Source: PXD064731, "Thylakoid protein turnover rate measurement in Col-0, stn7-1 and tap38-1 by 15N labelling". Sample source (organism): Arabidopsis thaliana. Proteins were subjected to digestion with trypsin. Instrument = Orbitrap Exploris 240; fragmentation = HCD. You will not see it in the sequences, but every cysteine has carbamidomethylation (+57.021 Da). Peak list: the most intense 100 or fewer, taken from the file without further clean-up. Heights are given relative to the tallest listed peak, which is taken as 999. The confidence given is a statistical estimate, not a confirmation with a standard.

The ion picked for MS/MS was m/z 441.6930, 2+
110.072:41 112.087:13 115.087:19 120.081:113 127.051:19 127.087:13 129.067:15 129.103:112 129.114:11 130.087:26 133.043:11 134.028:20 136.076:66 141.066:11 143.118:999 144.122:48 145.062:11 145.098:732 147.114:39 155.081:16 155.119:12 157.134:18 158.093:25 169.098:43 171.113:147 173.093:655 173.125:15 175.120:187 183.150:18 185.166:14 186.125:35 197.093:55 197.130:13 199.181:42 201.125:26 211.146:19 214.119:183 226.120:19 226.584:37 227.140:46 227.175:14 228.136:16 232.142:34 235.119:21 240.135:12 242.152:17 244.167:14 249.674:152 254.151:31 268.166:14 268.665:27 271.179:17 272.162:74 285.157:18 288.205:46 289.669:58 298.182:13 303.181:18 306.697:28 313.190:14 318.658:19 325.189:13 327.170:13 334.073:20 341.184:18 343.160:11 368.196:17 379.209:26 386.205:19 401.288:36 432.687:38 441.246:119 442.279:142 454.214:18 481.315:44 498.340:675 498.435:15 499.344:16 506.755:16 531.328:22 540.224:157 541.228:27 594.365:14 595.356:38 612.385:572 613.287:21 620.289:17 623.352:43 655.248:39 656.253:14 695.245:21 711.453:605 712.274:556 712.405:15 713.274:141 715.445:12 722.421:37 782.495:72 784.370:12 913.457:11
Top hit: unassigned